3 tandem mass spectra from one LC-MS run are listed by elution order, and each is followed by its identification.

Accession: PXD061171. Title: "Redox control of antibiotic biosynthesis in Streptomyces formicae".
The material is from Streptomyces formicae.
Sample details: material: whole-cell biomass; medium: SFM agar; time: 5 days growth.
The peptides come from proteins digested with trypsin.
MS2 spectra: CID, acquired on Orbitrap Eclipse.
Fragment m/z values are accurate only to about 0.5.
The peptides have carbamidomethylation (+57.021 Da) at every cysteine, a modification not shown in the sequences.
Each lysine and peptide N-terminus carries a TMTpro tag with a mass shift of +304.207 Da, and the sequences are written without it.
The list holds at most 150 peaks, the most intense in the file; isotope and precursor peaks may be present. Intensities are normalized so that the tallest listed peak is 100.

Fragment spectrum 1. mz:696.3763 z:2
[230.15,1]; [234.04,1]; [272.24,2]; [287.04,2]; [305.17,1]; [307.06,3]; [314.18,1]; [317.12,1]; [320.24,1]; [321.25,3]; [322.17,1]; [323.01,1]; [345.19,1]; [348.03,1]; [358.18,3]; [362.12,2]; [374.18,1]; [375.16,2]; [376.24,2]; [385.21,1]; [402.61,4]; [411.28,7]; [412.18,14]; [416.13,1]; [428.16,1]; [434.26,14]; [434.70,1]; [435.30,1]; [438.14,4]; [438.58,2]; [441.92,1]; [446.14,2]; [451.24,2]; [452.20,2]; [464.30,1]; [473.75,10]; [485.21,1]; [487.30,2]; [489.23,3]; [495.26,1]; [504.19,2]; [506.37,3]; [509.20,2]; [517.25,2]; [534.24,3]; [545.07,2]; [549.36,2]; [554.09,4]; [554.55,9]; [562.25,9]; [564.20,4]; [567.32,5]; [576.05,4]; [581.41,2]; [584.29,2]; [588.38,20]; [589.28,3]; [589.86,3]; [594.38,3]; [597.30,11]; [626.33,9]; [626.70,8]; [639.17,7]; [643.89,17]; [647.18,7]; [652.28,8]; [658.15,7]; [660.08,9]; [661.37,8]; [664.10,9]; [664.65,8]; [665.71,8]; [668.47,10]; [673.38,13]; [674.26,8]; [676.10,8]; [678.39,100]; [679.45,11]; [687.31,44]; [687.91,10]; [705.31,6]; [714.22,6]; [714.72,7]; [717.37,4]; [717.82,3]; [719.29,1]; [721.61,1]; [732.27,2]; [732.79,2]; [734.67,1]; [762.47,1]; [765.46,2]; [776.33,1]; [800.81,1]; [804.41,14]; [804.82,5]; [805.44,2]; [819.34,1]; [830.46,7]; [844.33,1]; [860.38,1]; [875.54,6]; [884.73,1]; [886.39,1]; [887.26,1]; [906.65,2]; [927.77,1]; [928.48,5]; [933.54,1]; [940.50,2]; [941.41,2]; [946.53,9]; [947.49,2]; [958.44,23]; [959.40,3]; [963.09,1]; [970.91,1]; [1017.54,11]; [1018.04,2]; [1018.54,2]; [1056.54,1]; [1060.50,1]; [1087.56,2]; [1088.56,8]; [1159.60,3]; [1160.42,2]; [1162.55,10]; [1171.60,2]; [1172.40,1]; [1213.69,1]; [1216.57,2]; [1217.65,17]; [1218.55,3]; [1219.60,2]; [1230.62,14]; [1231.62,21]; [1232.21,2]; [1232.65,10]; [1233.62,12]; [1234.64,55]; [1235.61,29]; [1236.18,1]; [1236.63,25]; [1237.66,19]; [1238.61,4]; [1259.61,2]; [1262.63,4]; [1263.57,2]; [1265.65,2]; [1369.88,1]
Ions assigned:
358.18	y3-NH3+
375.16	y3+
434.26	b1+
517.25	y5+
534.24	a2+
562.25	b2+
588.38	y6+
589.28	y6+ M+1
687.31	precursor-H2O++
717.37	y7+
804.41	b4+
830.46	y8+
875.54	b5+
928.48	b6-H2O+
941.41	y9-NH3+
946.53	b6+
947.49	b6+ M+1
958.44	y9+
959.40	y9+ M+1
1017.54	b7+
1088.56	b8+
1217.65	b9+
1218.55	b9+ M+1
Proposed sequence: EQLEAAAAER
Probability: 99%
Theoretical neutral mass: 1390.7377 Da; Error: +0.3 ppm; Bond coverage: 9 of 9; Protein match: Phosphoenolpyruvate-protein phosphotransferase (KY5_1120, A0A291Q3P3); Residues: 233-242

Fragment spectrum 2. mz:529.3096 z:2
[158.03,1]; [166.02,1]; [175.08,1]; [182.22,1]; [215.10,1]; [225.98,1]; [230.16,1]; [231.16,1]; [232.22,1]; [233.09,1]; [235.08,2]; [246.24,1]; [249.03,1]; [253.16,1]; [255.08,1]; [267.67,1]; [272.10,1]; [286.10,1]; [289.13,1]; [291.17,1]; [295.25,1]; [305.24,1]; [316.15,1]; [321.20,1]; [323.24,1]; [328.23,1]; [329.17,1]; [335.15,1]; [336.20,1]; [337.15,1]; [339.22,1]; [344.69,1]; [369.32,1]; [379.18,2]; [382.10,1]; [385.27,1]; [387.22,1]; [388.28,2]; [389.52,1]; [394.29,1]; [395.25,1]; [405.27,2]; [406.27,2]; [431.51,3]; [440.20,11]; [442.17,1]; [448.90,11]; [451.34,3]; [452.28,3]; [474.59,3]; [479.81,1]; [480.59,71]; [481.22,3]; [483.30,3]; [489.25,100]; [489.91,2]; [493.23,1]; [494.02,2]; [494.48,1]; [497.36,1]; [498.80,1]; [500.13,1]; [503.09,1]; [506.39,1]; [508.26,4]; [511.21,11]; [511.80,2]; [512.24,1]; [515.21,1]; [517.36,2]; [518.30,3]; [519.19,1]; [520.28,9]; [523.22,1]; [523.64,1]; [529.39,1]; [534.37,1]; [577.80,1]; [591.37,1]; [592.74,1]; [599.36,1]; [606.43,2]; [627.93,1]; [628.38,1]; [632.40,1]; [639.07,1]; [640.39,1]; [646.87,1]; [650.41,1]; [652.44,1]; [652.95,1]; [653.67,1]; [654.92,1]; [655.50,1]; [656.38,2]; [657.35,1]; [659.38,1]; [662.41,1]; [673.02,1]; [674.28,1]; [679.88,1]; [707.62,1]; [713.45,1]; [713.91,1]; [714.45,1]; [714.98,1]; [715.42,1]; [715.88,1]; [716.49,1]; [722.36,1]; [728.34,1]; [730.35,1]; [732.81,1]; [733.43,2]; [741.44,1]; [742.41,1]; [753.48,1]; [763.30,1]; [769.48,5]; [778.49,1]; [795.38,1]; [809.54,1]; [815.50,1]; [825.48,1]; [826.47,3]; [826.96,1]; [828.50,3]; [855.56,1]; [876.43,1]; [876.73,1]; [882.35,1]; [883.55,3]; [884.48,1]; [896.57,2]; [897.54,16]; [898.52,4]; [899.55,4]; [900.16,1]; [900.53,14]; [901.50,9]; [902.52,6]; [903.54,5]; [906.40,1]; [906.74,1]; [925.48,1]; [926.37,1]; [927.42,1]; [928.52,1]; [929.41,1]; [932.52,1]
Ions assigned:
452.28	b1+
520.28	precursor-H2O++
606.43	y6+
769.48	b4+
826.47	b5+
883.55	b6+
884.48	b6+ M+1
Proposed sequence: FFGLGGR
Probability: 90%
Theoretical neutral mass: 1056.6041 Da; Error: +0.5 ppm; Bond coverage: 4 of 6; Protein match: Alpha-glucosidase (KY5_1123, A0A291Q332); Residues: 175-181

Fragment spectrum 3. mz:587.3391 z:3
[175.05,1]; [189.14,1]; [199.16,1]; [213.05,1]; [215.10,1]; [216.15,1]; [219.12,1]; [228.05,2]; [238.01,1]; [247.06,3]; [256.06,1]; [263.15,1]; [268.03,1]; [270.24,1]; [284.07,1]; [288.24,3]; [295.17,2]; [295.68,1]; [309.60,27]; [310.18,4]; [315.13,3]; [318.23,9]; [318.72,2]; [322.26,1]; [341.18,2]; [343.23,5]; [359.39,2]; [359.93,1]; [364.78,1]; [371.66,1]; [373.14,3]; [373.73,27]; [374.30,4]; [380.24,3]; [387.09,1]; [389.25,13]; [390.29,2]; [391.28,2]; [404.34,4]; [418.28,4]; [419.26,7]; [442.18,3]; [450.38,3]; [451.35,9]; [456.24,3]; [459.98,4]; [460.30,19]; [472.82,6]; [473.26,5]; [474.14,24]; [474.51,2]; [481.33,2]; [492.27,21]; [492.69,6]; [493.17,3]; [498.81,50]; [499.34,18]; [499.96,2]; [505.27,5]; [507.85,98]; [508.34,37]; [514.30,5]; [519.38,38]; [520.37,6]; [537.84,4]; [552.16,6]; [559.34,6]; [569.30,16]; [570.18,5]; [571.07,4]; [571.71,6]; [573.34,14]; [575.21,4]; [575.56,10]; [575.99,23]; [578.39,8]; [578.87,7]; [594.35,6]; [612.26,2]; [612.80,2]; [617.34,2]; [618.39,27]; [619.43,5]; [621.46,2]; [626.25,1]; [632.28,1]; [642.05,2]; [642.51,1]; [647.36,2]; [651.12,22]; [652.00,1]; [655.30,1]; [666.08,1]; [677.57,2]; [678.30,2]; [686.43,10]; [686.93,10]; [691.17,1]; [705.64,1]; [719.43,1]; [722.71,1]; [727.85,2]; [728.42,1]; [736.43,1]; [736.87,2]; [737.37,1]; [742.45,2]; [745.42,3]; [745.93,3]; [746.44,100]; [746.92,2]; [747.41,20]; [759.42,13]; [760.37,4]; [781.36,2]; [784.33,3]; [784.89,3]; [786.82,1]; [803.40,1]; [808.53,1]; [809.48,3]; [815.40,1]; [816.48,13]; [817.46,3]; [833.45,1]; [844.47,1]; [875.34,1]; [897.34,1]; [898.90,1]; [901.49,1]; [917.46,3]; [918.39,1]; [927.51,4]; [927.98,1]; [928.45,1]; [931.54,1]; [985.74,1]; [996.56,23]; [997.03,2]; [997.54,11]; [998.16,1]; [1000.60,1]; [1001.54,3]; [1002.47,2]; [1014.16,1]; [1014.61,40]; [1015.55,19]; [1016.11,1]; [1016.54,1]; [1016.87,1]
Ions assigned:
288.24	y2+
373.73	b4++
380.24	y6++
389.25	y3+
390.29	y3+ M+1
404.34	b1+
460.30	y4+
472.82	b6++
492.27	b7-H2O++
498.81	y9-H2O++
507.85	y9++
519.38	b2+
520.37	b2+ M+1
573.34	y5+
594.35	b8++
618.39	b3+
619.43	b3+ M+1
621.46	y11++
651.12	b9++
686.43	b10++
736.87	b11++
746.44	b4+
759.42	y6+
760.37	y6+ M+1
816.48	y7+
817.46	y7+ M+1
917.46	y8+
918.39	y8+ M+1
996.56	y9-H2O+
1001.54	b7+
1002.47	b7+ M+1
1014.61	y9+
1015.55	y9+ M+1
Proposed sequence: VDVQPTGWLATLR
Probability: 99%
Theoretical neutral mass: 1758.9953 Da; Error: +0.1 ppm; Bond coverage: 11 of 12; Protein match: Helicase, SNF2/RAD54 family (KY5_0550, A0A291Q233); Residues: 461-473